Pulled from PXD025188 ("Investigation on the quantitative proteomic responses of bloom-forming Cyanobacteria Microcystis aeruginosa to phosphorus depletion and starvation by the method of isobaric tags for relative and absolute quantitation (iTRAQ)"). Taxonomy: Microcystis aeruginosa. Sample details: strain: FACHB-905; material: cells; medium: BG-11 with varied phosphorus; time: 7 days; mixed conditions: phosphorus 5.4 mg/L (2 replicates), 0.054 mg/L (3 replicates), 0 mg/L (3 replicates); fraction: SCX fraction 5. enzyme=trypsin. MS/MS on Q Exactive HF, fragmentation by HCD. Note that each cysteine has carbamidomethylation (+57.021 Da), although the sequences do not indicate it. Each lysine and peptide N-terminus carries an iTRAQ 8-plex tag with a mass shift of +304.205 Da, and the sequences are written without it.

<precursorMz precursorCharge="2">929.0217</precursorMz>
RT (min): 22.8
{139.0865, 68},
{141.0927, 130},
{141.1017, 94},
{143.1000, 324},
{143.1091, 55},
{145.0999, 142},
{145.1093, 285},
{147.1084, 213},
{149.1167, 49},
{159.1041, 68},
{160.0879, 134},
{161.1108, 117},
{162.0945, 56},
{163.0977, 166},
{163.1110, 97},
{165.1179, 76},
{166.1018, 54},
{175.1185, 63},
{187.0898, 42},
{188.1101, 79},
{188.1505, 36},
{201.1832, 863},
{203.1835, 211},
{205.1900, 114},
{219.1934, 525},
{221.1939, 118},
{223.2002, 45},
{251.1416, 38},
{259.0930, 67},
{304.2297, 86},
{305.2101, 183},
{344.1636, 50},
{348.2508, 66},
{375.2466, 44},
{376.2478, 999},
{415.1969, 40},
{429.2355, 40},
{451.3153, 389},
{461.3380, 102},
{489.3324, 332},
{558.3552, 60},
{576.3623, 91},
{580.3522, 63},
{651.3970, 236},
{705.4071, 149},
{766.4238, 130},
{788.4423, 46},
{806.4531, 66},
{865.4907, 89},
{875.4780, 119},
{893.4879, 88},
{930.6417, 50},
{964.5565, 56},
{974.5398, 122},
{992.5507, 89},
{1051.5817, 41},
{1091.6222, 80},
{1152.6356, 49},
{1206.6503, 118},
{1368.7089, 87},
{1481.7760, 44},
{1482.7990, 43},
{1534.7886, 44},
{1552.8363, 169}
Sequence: AISETSVVDAEK
Confidence: very high, 99%
PTMs: only the fixed ones | Elemental formula: C66[13C]14H137N19[15N]2O28 | Error: -3.4 ppm | Intensity explained: 44% | Protein match: ABC-type urea transport system substrate-binding protein (MAE_06220, B0JPD3) | Location: 65-76 | Organism: Microcystis aeruginosa | Specificity: one end was not made by the enzyme | Residues the ladder does not order: none
Labelled peaks: 305.21 intact tag; 348.25 a1; 376.25 b1; 451.32 y1; 461.34 a2; 489.33 b2; 558.36 b3-H2O; 576.36 b3; 580.35 y2; 651.40 y3; 705.41 b4; 766.42 y4; 788.44 b5-H2O; 806.45 b5; 865.49 y5; 875.48 b6-H2O; 893.49 b6; 964.56 y6; 974.54 b7-H2O; 992.55 b7; 1051.58 y7; 1091.62 b8; 1152.64 y8; 1206.65 b9; 1368.71 y10; 1481.78 y11